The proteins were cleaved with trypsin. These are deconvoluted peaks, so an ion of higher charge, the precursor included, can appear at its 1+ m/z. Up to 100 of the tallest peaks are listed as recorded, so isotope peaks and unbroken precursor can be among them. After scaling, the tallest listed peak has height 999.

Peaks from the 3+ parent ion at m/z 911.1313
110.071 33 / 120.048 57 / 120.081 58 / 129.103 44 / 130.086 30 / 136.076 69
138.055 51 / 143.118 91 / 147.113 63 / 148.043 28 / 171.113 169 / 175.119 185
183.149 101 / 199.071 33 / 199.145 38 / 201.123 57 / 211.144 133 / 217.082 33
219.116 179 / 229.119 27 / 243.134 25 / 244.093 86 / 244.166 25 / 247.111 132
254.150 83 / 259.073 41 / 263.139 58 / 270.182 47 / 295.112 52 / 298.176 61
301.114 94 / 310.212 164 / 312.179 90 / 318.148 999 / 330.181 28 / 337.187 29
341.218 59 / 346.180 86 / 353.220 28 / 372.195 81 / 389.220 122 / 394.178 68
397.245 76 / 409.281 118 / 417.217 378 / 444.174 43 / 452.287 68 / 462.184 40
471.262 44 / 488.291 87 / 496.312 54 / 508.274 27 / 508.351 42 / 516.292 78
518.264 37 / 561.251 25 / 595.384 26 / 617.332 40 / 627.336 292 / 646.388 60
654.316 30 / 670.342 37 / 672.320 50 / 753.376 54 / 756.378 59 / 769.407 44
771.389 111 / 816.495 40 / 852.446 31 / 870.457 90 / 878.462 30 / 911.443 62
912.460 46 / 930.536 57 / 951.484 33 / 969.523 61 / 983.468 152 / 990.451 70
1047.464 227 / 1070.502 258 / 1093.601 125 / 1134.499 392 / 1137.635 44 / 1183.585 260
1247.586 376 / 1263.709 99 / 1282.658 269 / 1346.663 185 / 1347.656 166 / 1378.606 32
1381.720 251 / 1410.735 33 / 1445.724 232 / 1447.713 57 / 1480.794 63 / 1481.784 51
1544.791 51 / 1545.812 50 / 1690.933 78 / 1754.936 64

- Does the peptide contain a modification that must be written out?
  Yep: oxidation on M3 and oxidation on M20.

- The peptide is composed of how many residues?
  26 residues long.

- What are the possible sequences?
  {"GLM[+15.9949]VVTGSESPIVVVLSGSM[+15.9949]EPAFHR": "very strong, 99%"}

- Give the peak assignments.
  y1 (175.12), y2 (312.18), y5 (627.34), y6 (756.38), y8 (990.45), y9 (1047.46), y10 (1134.50), y11 (1247.59), y12 (1346.66), y13 (1445.72), y14 (1544.79), y16 (1754.94), b2 (171.11), b3 (318.15), b4 (417.22), b5 (516.29), b6 (617.33), y9-CH4SO (983.47), y10-CH4SO (1070.50), y11-CH4SO (1183.59), y12-CH4SO (1282.66), y13-CH4SO (1381.72), y14-CH4SO (1480.79), y16-CH4SO (1690.93), b3-CH4SO (254.15), b4-CH4SO (353.22), b5-CH4SO (452.29), a2 (143.12), a4 (389.22), a5 (488.29), internal PI-CO (183.15), internal SE-H2O (199.07), internal VV (199.15), internal VT (201.12), internal PI (211.14), internal SE (217.08), internal M[+15.9949]V-CO (219.12), internal M[+15.9949]V (247.11), internal SPI (298.18), internal PIV (310.21), internal M[+15.9949]VV (346.18), internal SPIV (397.25), internal PIVV (409.28), internal PIVVV (508.35), Imm-H (110.07), Imm-F (120.08), y12 iso1 (1347.66)

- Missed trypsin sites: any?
  No.

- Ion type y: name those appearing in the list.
  y1, y2, y5, y6, y8, y9, y10, y11, y12, y13, y14 and y16.

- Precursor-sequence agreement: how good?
  Theoretical m/z = 911.1313, thus error = 0.0 ppm.

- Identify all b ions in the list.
  b2, b3, b4, b5 and b6.